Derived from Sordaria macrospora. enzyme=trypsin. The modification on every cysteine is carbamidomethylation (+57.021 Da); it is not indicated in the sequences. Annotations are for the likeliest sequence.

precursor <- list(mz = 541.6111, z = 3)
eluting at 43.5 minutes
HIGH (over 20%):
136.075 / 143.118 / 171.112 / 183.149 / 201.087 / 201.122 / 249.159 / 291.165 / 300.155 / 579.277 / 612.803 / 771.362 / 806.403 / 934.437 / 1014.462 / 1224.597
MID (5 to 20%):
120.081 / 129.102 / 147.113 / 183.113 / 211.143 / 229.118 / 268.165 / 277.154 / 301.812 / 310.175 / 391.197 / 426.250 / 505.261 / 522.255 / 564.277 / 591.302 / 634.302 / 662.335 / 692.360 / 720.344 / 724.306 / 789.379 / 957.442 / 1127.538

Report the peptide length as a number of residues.
The peptide has 15 residues.

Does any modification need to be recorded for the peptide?
No reportable modification.

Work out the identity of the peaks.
{"147.11": "y1 +K", "291.17": "y3 +GS", "505.26": "y5 +VD", "634.30": "y6 +E", "771.36": "y7 +H", "957.44": "y8 +W", "1014.46": "y9 +G", "1127.54": "y10 +I", "564.28": "y10(2+)", "1224.60": "y11 +P", "612.80": "y11(2+)", "662.34": "y12(2+) +V", "171.11": "b2 +VA", "300.16": "b3 +E", "129.10": "y1-18", "143.12": "a2", "183.15": "internal-PI-28", "201.09": "internal-AE", "201.12": "internal-EV-28", "211.14": "internal-PI", "229.12": "internal-EV", "268.17": "internal-PIG", "591.30": "internal-PIGWH", "720.34": "internal-PIGWHE"}

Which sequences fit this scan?
VAEVPIGWHEVDGSK [high, 99%]

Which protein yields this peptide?
dolichyl-phosphate beta-glucosyltransferase (SMACR_00968, A0A8S8ZRQ2), residues 395 to 409.